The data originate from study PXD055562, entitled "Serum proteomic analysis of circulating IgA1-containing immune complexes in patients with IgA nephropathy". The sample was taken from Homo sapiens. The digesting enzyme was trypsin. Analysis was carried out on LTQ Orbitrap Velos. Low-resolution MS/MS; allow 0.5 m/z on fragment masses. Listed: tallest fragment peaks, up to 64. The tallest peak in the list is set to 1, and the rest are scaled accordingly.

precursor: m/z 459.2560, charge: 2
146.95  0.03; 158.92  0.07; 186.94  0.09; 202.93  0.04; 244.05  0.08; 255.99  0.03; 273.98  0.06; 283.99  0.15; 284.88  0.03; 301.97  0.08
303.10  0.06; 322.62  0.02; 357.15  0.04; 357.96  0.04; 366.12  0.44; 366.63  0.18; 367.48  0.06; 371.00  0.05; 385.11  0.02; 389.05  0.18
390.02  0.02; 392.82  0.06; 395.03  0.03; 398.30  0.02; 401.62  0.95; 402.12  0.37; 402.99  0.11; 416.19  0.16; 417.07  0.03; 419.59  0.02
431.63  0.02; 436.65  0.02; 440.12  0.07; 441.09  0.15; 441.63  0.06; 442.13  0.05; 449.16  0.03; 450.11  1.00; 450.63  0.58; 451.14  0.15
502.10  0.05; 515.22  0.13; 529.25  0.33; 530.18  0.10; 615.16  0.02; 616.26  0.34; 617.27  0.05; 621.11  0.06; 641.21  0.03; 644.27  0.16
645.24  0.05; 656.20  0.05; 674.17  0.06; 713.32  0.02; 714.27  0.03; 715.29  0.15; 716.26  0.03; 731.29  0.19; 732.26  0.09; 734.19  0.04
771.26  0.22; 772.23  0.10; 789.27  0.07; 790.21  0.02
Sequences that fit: {"DADTVLRK": "65%", "DDATVLRK": "10%"}
Neutral mass: 916.497 Da
Fragment matches (first sequence):
y(1) 146.95
a(2) 158.92
b(2) 186.94
a(3) 273.98
b(3)-H2O 283.99
b(3) 301.97
y(2) 303.10
y(6)²⁺ 366.12
y(7)²⁺ 401.62
y(3) 416.19
y(3) iso1 417.07
parent-H2O²⁺ 450.11
b(5) 502.10
y(4) 515.22
b(6) 615.16
y(5) 616.26
y(5) iso1 617.27
y(6)-H2O 713.32
y(6)-NH3 714.27
y(6) 731.29
y(6) iso1 732.26
b(7) 771.26
b(7) iso1 772.23